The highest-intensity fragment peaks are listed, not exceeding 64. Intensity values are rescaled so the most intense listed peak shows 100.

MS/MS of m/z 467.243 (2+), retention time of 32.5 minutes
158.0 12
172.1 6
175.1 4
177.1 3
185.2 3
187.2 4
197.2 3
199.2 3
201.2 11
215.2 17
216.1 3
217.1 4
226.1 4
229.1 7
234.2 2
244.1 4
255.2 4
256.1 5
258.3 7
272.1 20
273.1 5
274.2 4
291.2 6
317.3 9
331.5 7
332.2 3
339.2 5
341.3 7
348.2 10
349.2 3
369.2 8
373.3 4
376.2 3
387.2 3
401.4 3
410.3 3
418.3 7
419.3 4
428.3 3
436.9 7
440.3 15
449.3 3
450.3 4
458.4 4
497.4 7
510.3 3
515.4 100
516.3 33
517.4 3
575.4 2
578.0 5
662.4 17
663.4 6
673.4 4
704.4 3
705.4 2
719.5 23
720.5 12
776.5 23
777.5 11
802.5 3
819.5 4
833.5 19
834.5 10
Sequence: (carb)-GGGGFPTGLK, probability 90%
Mods: carbamylation on the N-terminus | Explained intensity: 56% | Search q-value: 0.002 | Precursor neutral mass: 932.471 Da | Stretches of unproven order: G8-K10
What each peak is: y5 515.4, y7 719.5, y8 776.5, b4 272.1, y9 833.5, y6 662.4, b3 215.2, b2 158.0, y7 13C 720.5, y8 13C 777.5, y9 13C 834.5, y3 317.3, y4 418.3, y5-H2O 497.4, y6 13C 663.4, a4 244.1, a3 187.2, b3-H2O 197.2

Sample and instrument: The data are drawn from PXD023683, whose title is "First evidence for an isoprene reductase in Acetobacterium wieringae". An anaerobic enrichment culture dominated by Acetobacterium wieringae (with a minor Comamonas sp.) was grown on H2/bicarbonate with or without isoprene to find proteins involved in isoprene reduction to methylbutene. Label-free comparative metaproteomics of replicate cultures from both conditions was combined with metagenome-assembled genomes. Recorded for this sample: organism: enrichment culture (Acetobacterium wieringae and Comamonas sp.); material: cells; medium: H2/bicarbonate minimal medium; treatment: isoprene; time: 10 days. The protease used was trypsin. For these measurements the instrument was Orbitrap Fusion Lumos and fragmentation was done by HCD. Fragments were measured at unit resolution, so match them within 0.5 m/z.